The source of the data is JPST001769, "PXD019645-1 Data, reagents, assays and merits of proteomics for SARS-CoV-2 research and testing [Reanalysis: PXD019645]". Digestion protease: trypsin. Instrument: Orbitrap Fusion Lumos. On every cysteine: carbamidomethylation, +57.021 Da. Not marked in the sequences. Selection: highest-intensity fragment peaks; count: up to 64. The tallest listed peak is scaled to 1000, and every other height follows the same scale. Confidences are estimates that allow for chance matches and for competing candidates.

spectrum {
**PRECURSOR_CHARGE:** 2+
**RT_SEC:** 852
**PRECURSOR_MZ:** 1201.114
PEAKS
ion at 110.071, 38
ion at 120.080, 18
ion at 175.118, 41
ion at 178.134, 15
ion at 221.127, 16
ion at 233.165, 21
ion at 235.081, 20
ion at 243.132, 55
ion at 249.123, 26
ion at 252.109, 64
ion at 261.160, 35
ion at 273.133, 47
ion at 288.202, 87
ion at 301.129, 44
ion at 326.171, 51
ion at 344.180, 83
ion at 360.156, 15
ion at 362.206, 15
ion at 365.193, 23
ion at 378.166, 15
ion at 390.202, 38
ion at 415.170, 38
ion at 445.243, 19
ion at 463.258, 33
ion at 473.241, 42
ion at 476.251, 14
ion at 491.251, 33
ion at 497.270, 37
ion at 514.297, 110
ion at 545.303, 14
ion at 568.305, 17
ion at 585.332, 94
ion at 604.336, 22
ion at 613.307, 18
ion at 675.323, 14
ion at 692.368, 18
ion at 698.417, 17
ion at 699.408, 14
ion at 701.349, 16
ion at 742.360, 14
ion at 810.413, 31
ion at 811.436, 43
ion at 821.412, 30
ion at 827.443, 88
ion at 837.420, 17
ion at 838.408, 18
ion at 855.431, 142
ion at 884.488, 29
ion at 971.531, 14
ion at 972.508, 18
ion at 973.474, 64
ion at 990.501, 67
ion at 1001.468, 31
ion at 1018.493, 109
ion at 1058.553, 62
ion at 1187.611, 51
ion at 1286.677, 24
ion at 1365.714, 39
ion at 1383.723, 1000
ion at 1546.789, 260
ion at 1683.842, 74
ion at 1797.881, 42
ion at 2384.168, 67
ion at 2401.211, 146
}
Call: IETFLNHYPVESSWIAPELR (0.99)
Modifications: none | Bonds covered: 17 of 19 | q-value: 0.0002 | Precursor neutral mass: 2400.213 Da
Peak identities: 110.07: Imm-H | 120.08: Imm-F | 175.12: y1 | 221.13: internal TF-CO | 233.17: internal FL-CO | 243.13: b2 | 249.12: internal TF | 252.11: internal NH | 261.16: internal FL | 273.13: internal HY-CO | 288.20: y2 | 301.13: internal HY | 326.17: b3-H2O | 344.18: b3 | 360.16: internal ETF-H2O | 362.21: internal TFL | 365.19: internal LNH | 378.17: internal ETF | 415.17: internal NHY | 473.24: b4-H2O | 476.25: internal TFLN | 491.25: b4 | 497.27: y4-NH3 | 514.30: y4 | 568.31: y5-NH3 | 585.33: y5 | 604.34: b5 | 692.37: y12^2+ | 698.42: y6 | 701.35: b6-NH3 | 827.44: a7 | 837.42: b7-H2O | 838.41: b7-NH3 | 855.43: b7 | 884.49: y7 | 971.53: y8 | 990.50: a8 | 1001.47: b8-NH3 | 1018.49: b8 | 1058.55: y9 | 1187.61: y10 | 1286.68: y11 | 1365.71: y12-H2O | 1383.72: y12 | 1546.79: y13 | 1683.84: y14 | 1797.88: y15 | 2401.21: prec